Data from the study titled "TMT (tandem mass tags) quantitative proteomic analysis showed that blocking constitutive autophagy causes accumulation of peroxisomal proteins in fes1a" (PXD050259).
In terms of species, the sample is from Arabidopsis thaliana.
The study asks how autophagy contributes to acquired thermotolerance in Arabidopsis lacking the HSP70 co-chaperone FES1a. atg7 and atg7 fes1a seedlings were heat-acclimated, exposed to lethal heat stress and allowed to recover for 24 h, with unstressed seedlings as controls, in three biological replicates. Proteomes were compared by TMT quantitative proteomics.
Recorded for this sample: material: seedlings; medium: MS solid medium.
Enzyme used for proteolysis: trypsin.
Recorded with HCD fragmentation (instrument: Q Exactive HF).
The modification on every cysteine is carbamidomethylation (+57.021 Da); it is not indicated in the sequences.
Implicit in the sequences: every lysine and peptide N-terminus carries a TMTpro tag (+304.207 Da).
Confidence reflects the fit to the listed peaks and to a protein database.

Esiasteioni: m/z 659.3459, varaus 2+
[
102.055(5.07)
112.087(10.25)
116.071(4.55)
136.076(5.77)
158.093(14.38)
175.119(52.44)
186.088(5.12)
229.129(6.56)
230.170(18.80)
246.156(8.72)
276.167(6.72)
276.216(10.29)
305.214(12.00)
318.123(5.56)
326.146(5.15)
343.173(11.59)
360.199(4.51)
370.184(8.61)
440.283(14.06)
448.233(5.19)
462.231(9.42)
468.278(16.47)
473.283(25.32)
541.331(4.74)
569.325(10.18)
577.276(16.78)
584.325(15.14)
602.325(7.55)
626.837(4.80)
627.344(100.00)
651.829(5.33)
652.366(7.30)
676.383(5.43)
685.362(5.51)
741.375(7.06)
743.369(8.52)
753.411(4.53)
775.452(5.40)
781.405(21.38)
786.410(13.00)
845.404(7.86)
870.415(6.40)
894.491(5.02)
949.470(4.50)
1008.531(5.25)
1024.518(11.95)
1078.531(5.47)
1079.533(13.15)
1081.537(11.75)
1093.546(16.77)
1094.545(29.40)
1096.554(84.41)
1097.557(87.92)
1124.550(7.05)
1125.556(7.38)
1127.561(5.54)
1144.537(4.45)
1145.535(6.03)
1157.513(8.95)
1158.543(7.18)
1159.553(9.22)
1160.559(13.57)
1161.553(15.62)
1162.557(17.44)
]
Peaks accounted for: 175.119 is y(1); 246.156 is y(2); 360.199 is y(3); 473.283 is y(4); 602.325 is y(5); 468.278 is b(1); 569.325 is b(2); 845.404 is b(4); 158.093 is y(1)-NH3; 229.129 is y(2)-NH3; 343.173 is y(3)-NH3; 685.362 is y(6)-CH4SO; 786.410 is y(7)-CH4SO; 652.366 is b(3)-CH4SO; 781.405 is b(4)-CH4SO; 894.491 is b(5)-CH4SO; 1008.531 is b(6)-CH4SO; 1125.556 is b(7)-H2O; 440.283 is a(1); 541.331 is a(2); 627.344 is p-CH4SO++; 102.055 is imm(E); 112.087 is imm(R-NH3); 136.076 is imm(Y); 305.214 is cleaved tag
Peptide matches:
- YTM[Oxidation]EINAR	99%
Mods: oxidation on M3
Calculated monoisotopic mass: 1316.6719 Da
Precursor error: +4.0 ppm
Matched intensity: 42%
Bonds covered: 7 of 7
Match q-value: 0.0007
Neutral mass: 1316.677 Da
Residues whose order the peaks leave open: none
Probably mixed in: YTGDEICR (2+), giving 448.233 is y(3); 577.276 is y(4); 741.375 is b(4); 870.415 is b(5)